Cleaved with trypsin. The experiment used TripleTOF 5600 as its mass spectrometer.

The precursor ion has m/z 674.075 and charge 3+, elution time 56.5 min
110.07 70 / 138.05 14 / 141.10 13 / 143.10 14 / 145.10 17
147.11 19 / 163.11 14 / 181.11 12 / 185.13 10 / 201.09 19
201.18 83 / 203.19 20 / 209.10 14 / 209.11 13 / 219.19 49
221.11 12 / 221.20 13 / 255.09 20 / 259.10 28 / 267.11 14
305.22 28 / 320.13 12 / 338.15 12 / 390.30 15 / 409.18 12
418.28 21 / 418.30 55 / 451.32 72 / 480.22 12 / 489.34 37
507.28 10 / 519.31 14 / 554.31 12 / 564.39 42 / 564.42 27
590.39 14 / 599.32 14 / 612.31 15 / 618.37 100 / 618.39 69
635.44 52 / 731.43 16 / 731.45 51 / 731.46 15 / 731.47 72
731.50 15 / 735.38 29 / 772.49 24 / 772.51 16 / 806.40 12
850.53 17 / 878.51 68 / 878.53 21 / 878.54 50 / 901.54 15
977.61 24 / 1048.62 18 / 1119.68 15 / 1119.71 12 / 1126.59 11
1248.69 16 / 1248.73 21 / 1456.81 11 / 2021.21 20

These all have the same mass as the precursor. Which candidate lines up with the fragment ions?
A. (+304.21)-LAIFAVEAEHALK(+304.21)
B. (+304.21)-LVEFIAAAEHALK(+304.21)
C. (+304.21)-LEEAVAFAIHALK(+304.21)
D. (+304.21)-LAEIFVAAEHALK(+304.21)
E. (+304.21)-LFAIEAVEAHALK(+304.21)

Answer: D

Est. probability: 99%
Peak labels:
451.32,y1 +K(+304.21)
564.39,y2 +L
635.44,y3 +A
772.49,y4 +H
901.54,y5 +E
418.30,b1 +(+304.21)-L
489.34,b2 +A
618.37,b3 +E
731.46,b4 +I
878.53,b5 +F
977.61,b6 +V
1048.62,b7 +A
1119.68,b8 +A
1248.73,b9 +E
1456.81,b11 +HA
390.30,a1
590.39,a3
110.07,immonium H